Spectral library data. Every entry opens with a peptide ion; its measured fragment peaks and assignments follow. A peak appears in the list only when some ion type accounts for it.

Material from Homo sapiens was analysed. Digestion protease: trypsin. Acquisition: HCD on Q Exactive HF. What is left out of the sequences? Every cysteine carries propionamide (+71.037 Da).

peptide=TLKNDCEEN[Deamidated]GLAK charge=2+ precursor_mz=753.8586
129.102   100 "y1-H2O"
130.087   8 "y1-NH3"
147.113   22 "y1"
187.144   42 "a2"
200.139   4 "y2-H2O"
215.139   8 "b2"
218.150   19 "y2"
242.186   4 "internal LK"
358.171   5 "internal KND"
388.256   37 "y4"
457.278   9 "b4"
503.285   21 "y5"
572.302   5 "b5"
632.326   8 "y6"
638.283   8 "y11-NH3²⁺"
646.794   46 "y11²⁺"
703.334   7 "y12²⁺"
761.365   5 "y7"
935.419   15 "y8"
1004.437   5 "b8"
1050.444   15 "y9"
1119.470   7 "b9"
1146.476   6 "y10-H2O"
1147.477   9 "y10-H2O iso1"
1164.486   40 "y10"
1176.476   5 "b10"
1292.586   13 "y11"
Chance of being right: 0.99